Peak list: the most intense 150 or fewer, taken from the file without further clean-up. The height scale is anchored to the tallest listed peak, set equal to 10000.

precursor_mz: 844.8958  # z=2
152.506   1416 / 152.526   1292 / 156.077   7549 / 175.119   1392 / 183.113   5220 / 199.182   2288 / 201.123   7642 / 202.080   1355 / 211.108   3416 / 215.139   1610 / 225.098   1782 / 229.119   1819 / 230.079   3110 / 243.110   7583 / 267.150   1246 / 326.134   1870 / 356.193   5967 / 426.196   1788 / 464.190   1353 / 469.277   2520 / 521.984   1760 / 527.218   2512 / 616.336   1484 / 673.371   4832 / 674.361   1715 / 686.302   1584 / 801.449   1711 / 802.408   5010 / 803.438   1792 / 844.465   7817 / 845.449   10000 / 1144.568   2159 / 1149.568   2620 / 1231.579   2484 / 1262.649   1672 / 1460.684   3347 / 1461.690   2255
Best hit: EVDNSDNLEGFILSH
Reliability: 0.99
Modifications: none
Theoretical neutral mass: 1687.7689 Da
Mass error: +4.8 ppm
Backbone bonds with an ion: 10 of 14
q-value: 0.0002
Measured neutral mass: 1687.777 Da
Termini: one end was not made by the enzyme
Order not shown by the fragments: E1-V2, D3-N4, D6-L8
Fragment annotation: 201.123 a(2)+, 243.110 y(2)+, 156.077 y(1)+, 356.193 y(3)+, 802.408 y(7)+, 673.371 y(6)+, 211.108 b(2)-H2O+, 1460.684 y(13)+, 230.079 DN internal, 469.277 y(4)+, 527.218 b(5)-H2O+, 1231.579 y(11)+, 1461.690 y(13)+ M+1, 1144.568 y(10)+, 326.134 b(3)-H2O+, 229.119 b(2)+, 225.098 y(2)-H2O+, 616.336 y(5)+

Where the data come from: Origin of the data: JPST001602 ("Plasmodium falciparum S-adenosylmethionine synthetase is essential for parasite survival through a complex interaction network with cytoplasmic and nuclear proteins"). Recorded for this sample: organism: Plasmodium falciparum; strain: NF54; extract: streptavidin pull-down of biotinylated proteins; method: nanoLC-MS/MS Orbitrap Exploris 480 DDA positive mode. The peptides result from digestion with trypsin. Fragmented by HCD.